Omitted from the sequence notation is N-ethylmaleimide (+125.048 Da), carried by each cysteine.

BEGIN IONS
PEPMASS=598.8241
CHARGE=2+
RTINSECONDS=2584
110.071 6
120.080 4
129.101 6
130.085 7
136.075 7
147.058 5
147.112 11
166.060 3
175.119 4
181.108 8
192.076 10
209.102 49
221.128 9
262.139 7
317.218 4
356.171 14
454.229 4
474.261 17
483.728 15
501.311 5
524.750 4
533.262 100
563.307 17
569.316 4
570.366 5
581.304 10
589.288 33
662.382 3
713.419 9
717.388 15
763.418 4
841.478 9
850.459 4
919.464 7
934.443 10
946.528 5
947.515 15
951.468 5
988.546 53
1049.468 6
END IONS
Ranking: {"AHFQIPADAVK": 0.99}
Chemical formula: C55H85N15O15; Calculated monoisotopic mass: 1195.6350 Da; Intensity explained: 42%; Bonds covered: 7 of 10; Observed mass: 1195.634 Da; Order not fixed by the main ion series: I5-D8
Assignments:
ion	m/z
y1	147.112
y3	317.218
y7	713.419
y8	841.478
y9	988.546
y10^2	563.307
b2	209.102
b3	356.171
b9	951.468
y1-18	129.101
y1-17	130.085
b9-17	934.443
a2	181.108
internal PADAV	454.229
immonium H	110.071
immonium F	120.080

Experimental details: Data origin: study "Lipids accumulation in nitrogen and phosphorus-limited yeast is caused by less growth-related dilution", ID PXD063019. The study covers Yarrowia lipolytica and Rhodotorula toruloides. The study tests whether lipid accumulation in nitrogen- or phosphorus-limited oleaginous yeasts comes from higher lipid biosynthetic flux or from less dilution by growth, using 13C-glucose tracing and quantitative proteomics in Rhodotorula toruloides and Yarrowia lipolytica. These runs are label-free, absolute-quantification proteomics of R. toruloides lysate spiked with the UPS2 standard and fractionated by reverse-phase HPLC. Experimental condition: strain: IFO0880; material: cells; method: label-free data-dependent acquisition, Orbitrap Fusion Lumos. Digestion of the proteins employed trypsin. The experiment used HCD for fragmentation.